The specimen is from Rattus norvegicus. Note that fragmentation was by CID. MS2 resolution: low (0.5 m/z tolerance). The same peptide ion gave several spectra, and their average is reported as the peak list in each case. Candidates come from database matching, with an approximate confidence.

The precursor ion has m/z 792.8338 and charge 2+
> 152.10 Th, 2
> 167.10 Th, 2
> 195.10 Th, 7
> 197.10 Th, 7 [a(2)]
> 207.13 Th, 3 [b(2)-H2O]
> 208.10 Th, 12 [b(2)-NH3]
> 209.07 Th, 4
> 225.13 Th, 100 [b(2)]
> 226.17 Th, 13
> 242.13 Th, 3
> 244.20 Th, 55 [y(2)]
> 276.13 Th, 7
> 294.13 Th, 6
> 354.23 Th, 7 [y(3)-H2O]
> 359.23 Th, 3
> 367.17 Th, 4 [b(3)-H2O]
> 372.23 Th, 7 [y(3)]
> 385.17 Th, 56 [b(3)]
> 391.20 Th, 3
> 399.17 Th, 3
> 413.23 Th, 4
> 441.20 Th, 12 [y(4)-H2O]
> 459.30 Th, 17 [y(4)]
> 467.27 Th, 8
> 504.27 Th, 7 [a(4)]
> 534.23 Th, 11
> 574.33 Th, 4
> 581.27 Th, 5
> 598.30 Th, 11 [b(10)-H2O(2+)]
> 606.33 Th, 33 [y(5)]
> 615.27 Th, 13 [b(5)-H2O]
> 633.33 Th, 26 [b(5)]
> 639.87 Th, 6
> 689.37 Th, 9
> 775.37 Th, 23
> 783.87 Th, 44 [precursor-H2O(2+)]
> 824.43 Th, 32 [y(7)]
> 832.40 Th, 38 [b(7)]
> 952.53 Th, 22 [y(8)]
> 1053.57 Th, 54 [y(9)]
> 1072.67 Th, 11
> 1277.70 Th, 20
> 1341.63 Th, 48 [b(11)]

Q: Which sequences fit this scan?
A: SHC(cam)FTQAM(ox)M(ox)SQPK (prob. 99%)

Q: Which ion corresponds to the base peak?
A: m/z 225.13 is due to b(2), that is, the first 2 residues (SH), charge 1+.